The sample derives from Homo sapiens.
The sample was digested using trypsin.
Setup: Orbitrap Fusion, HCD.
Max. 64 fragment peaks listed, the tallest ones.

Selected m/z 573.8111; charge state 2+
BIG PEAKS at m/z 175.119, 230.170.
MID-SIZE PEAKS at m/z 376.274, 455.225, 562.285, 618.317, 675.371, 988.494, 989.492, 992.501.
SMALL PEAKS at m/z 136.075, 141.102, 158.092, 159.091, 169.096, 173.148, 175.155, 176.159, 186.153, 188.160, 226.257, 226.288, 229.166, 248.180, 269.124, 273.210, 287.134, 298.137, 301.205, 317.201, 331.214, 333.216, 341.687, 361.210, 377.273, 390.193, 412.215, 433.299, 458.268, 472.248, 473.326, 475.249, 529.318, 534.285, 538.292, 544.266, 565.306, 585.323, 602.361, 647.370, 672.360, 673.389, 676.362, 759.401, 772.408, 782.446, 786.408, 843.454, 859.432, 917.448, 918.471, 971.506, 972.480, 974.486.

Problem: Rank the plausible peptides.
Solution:
1) (+229.16)-MNSLPAER (near certain, 99%)

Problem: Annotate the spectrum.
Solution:
230.17 → tag ion
175.12 → y1
562.29 → b3
675.37 → b4
455.23 → y4-NH3
158.09 → y1-NH3
786.41 → y7
647.37 → a4
472.25 → y4
361.21 → b1
534.29 → a3
475.25 → b2
565.31 → prec-NH3(2+)
298.14 → int(PAE)
843.45 → b6
333.22 → a1
544.27 → b3-H2O
287.13 → y2-NH3
672.36 → y6
412.22 → int(NSLP)
772.41 → b5

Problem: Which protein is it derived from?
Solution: Glycylpeptide N-tetradecanoyltransferase 1 (NMT1, P30419), residues 81 to 88.

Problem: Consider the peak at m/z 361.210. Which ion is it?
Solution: m/z 361.210 = b1; the first residue (M), charge 1+.

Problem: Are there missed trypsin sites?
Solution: None present.